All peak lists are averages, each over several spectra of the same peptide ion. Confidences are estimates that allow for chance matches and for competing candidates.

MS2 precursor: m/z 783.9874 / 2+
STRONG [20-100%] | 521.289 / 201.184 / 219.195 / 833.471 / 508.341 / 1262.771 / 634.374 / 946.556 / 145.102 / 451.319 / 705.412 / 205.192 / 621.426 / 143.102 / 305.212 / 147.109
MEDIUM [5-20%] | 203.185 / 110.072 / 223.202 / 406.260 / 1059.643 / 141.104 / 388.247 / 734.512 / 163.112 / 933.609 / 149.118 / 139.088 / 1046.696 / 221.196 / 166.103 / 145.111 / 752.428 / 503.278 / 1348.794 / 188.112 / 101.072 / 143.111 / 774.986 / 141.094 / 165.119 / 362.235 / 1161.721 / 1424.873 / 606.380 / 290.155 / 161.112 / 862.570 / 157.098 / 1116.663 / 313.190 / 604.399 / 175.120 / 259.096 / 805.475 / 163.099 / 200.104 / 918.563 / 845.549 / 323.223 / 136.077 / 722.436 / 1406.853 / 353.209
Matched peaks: immonium Q (101.072), AQ internal (200.104), whole tag (305.212), IAQ internal (313.190), b1 (406.260), y1 (451.319), b2-H2O (503.278), y2 (508.341), b2 (521.289), y3-NH3 (604.399), a3 (606.380), y3 (621.426), b3 (634.374), b4 (705.412), y4 (734.512), parent-H2O 2+ (774.986), a5 (805.475), b5 (833.471), y5-NH3 (845.549), y5 (862.570), a6 (918.563), y6 (933.609), b6 (946.556), y7 (1046.696), b7 (1059.643), b8 (1116.663), y8 (1161.721)
Candidates:
1. (+304.21)-TDIAQLLGK(+304.21) 0.99
PTMs: an iTRAQ 8-plex tag on the N-terminus and an iTRAQ 8-plex tag on K9 | Intensity explained: 47% | Cleavages seen: 8 of 8 | Protein: Fructose-bisphosphate aldolase class 1 (fbaB, P0A991) | Location: 2-10 | Organism: Escherichia coli | Stretches of unproven order: none

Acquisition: Taxonomy: Escherichia coli. Fragmentation was done with HCD.